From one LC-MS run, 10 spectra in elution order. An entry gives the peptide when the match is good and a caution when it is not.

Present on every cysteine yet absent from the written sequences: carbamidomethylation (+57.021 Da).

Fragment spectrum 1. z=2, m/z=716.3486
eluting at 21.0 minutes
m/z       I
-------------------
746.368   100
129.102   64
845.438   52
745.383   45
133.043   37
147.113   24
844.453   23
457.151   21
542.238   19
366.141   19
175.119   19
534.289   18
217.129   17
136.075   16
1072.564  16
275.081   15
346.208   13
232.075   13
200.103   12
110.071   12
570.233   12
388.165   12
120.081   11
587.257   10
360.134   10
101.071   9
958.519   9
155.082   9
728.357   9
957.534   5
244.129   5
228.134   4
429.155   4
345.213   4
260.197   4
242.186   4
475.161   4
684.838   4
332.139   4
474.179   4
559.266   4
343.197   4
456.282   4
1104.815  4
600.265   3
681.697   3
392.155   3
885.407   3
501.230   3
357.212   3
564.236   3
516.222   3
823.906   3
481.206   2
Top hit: AGACNIVPN[Deamidated]STGAAK
Estimated confidence: 0.95
Modified residues: deamidation on N9
Ion assignments: 101.071 a2 | 129.102 y1-H2O | 133.043 immonium C(cam) | 147.113 y1 | 200.103 b3 | 228.134 NI internal | 232.075 AC internal | 275.081 CN internal | 332.139 a4 | 346.208 y4 | 360.134 b4 | 388.165 CNI internal | 457.151 b5-NH3 | 474.179 b5 | 534.289 y6 | 559.266 a6 | 570.233 b6-NH3 | 587.257 b6 | 728.357 y8-H2O | 746.368 y8 | 845.438 y9 | 958.519 y10 | 1072.564 y11

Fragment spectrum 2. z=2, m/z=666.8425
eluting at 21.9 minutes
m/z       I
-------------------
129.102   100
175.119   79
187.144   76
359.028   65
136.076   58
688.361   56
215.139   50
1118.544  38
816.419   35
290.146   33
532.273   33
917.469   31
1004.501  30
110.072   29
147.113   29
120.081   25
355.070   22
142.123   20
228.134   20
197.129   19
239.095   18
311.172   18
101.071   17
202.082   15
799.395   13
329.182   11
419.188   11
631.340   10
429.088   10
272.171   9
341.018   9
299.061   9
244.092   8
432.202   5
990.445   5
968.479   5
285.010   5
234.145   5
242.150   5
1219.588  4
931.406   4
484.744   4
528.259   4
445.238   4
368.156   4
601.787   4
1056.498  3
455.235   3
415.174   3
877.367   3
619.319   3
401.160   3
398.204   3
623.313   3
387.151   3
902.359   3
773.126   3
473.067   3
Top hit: LTNSTQGVLEDR
Estimated confidence: 0.75
Ion assignments: 101.071 immonium Q | 175.119 y1 | 187.144 a2 | 197.129 b2-H2O | 202.082 NS internal | 215.139 b2 | 290.146 y2 | 311.172 b3-H2O | 329.182 b3 | 398.204 b4-H2O | 419.188 y3 | 532.273 y4 | 601.787 y11-NH3²⁺ | 631.340 y5 | 688.361 y6 | 799.395 y7-NH3 | 816.419 y7 | 917.469 y8 | 1004.501 y9 | 1118.544 y10 | 1219.588 y11

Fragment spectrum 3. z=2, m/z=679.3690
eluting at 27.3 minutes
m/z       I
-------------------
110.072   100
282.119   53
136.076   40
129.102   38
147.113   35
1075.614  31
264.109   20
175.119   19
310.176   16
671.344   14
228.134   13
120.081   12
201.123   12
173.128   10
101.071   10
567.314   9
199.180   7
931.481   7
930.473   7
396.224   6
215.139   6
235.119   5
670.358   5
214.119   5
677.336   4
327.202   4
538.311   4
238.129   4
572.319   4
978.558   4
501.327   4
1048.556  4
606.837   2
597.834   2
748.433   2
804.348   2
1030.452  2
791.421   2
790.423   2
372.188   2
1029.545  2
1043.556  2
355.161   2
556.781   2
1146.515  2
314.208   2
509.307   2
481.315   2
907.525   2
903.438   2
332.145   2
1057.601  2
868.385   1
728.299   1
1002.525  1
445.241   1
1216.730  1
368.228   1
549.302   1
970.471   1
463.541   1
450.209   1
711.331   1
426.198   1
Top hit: SGHPANLLGTVYK at M+1
Estimated confidence: 0.99
Modified residues: none
Ion assignments: 110.072 immonium H | 129.102 y1-H2O | 136.076 immonium Y | 147.113 y1 | 173.128 TV-CO internal | 201.123 TV internal | 228.134 NL internal | 235.119 HP internal | 264.109 b3-H2O | 282.119 b3 | 310.176 y2 | 396.224 PANL internal | 450.209 b5 | 509.307 PANLL internal | 538.311 y10²⁺ | 549.302 y5-H2O | 567.314 y5 | 597.834 y11-H2O²⁺ | 606.837 y11²⁺ | 670.358 precursor-NH3²⁺ | 677.336 b7 | 790.423 b8 | 791.421 b8 M+1 | 907.525 y8 | 930.473 b10-H2O | 931.481 b10-H2O M+1 | 978.558 y9 | 1029.545 b11-H2O | 1057.601 y10-H2O | 1075.614 y10

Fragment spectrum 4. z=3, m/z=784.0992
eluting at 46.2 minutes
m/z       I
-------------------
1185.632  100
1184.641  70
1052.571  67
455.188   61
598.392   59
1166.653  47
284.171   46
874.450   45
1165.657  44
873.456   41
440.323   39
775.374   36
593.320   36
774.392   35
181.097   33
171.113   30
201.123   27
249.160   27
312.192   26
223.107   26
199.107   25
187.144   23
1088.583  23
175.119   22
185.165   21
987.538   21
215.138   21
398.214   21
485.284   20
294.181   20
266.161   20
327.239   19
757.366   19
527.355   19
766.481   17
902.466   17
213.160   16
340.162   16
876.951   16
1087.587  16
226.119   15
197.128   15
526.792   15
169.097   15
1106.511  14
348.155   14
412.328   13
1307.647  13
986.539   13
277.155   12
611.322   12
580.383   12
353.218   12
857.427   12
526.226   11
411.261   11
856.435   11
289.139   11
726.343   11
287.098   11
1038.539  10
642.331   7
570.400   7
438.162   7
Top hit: no confident match

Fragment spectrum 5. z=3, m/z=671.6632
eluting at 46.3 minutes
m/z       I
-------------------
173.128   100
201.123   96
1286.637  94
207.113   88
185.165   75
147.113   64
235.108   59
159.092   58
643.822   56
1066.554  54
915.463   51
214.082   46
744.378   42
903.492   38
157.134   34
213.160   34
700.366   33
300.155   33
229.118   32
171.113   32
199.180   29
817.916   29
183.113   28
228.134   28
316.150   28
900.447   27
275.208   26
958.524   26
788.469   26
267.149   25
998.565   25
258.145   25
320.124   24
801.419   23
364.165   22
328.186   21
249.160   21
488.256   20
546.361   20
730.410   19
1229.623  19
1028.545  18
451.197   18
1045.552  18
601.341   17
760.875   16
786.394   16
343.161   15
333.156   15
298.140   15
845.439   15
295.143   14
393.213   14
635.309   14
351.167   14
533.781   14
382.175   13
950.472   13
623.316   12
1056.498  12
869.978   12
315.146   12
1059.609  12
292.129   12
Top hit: GSSFFSIGYYDNQGTIKK at M+1
Estimated confidence: 0.99
Modified residues: none
Ion assignments: 147.113 y1 | 214.082 b3-H2O | 258.145 SIG internal | 275.208 y2 | 364.165 SFF-H2O internal | 382.175 SFF internal | 533.781 y9²⁺ | 546.361 y5 | 623.316 y16³⁺ | 635.309 y11-NH3²⁺ | 643.822 y11²⁺ | 700.366 y12²⁺ | 788.469 y7 | 903.492 y8 | 1066.554 y9 | 1229.623 y10 | 1286.637 y11

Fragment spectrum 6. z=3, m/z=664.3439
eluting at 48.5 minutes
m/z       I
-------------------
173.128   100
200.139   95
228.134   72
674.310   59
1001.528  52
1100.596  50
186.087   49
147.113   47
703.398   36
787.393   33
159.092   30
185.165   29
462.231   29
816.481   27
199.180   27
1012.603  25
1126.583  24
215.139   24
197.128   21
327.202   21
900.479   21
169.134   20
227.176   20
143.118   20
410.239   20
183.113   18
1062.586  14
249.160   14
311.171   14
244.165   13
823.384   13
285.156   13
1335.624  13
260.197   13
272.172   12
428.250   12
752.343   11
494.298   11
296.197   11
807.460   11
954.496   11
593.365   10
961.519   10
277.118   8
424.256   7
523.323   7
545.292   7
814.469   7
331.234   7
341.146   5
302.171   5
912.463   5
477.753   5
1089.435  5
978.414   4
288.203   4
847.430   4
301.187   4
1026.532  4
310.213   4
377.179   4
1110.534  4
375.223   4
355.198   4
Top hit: GQVFDSTNEPVIGATVVEK at M+1
Estimated confidence: 0.90
Modified residues: none
Ion assignments: 147.113 y1 | 186.087 b2 | 285.156 b3 | 375.223 y3 | 703.398 y7 | 816.481 y8 | 978.414 b9 | 1012.603 y10

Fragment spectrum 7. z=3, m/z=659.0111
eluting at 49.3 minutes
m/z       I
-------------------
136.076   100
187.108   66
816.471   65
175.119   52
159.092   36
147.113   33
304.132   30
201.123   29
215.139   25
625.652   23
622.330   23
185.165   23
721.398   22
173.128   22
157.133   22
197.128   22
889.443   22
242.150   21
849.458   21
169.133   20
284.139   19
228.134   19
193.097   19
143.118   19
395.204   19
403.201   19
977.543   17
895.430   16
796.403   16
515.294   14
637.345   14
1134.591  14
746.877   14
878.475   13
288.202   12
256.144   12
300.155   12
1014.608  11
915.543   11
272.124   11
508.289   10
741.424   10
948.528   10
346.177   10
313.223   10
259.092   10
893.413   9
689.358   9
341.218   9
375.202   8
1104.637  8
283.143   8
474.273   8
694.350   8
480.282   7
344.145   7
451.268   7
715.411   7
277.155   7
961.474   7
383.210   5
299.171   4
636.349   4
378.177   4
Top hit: VPWVDDKGEVQVNIGYR at M+1
Estimated confidence: 0.99
Modified residues: none
Ion assignments: 136.076 immonium Y | 159.092 immonium W | 169.133 a2 | 175.119 y1 | 197.128 b2 | 378.177 y3-NH3 | 383.210 b3 | 395.204 y3 | 508.289 y4 | 622.330 y5 | 625.652 y16³⁺ | 689.358 y12²⁺ | 721.398 y6 | 746.877 y13²⁺ | 796.403 y14²⁺ | 849.458 y7 | 889.443 y15²⁺ | 948.528 y8 | 1134.591 y10

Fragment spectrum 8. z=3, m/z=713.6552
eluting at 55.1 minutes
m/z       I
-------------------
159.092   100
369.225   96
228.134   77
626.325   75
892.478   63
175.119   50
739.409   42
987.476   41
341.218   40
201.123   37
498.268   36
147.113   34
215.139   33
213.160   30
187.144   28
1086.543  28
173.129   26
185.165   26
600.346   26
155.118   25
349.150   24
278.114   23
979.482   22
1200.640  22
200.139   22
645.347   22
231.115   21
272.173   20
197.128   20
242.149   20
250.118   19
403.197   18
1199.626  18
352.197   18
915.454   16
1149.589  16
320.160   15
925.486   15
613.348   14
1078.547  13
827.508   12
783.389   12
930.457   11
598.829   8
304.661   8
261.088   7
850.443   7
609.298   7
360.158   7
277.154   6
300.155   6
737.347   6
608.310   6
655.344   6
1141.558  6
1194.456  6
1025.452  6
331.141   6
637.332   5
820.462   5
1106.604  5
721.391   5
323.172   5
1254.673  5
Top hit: VMELM[Oxidation]DTCDTWIQEPPR at M+2
Estimated confidence: 0.99
Modified residues: oxidation on M5
Ion assignments: 159.092 immonium W | 175.119 y1 | 231.115 b2 | 272.173 y2 | 304.661 y5-H2O²⁺ | 352.197 y3-NH3 | 360.158 b3 | 369.225 y3 | 498.268 y4 | 608.310 y5-H2O | 609.298 y5-NH3 | 626.325 y5 | 721.391 y6-H2O | 739.409 y6 | 925.486 y7 | 1141.558 y9 | 1194.456 b10-H2O

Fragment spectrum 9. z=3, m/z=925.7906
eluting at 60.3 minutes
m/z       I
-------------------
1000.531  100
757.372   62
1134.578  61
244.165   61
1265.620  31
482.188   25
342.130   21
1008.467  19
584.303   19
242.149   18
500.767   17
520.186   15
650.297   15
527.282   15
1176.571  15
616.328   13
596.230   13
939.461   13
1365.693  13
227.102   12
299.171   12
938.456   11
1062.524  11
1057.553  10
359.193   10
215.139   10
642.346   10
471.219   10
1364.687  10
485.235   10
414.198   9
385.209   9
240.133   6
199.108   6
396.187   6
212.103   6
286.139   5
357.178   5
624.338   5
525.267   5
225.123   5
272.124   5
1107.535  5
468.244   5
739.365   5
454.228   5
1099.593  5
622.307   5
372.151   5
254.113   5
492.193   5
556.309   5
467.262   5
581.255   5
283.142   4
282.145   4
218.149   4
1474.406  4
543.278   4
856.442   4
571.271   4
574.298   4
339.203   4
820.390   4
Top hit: LQGMGYPTTINPEDGTVPSSISAVDPK at M+1
Estimated confidence: 0.90
Modified residues: none
Ion assignments: 225.123 b2-NH3 | 242.149 b2 | 244.165 y2 | 254.113 PSS-H2O internal | 272.124 PSS internal | 282.145 b3-NH3 | 286.139 AVD internal | 299.171 b3 | 342.130 PED internal | 359.193 y3 | 385.209 TVPS internal | 454.228 INPE internal | 500.767 y10²⁺ | 527.282 PTTIN internal | 543.278 PSSISA internal | 616.328 y6 | 624.338 PTTINP internal | 650.297 b6 | 1000.531 y10 | 1062.524 b10 | 1099.593 y11 | 1176.571 b11

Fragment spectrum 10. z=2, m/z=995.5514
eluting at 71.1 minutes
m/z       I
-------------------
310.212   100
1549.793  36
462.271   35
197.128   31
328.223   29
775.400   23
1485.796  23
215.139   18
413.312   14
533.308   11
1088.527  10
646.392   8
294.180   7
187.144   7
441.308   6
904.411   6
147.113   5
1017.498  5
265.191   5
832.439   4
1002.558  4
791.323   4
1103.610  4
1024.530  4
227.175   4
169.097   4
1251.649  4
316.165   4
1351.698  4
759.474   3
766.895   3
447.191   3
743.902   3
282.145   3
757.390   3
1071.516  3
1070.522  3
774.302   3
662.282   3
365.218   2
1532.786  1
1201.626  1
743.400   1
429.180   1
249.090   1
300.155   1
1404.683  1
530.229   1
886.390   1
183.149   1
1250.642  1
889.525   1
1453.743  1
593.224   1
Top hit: ITLIPTTM[Oxidation]TNELLAPAFK
Estimated confidence: 0.99
Modified residues: oxidation on M8; Termini: one end was not made by the enzyme
Ion assignments: 147.113 y1 | 169.097 AP internal | 187.144 a2 | 197.128 b2-H2O | 215.139 b2 | 227.175 LI internal | 249.090 TM[Oxidation] internal | 282.145 PTT-H2O internal | 294.180 y2 | 300.155 PTT internal | 310.212 b3-H2O | 316.165 PAF internal | 328.223 b3 | 365.218 y3 | 413.312 a4 | 441.308 b4 | 447.191 PTTM[Oxidation] internal | 462.271 y4 | 533.308 y5 | 646.392 y6 | 662.282 PTTM[Oxidation]TN internal | 743.400 y14-CH4SO²⁺ | 759.474 y7 | 775.400 y14²⁺ | 1002.558 y9 | 1103.610 y10 | 1250.642 y11 | 1351.698 y12 | 1485.796 y14-CH4SO | 1549.793 y14

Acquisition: Protease: trypsin. The data come from Q Exactive HF.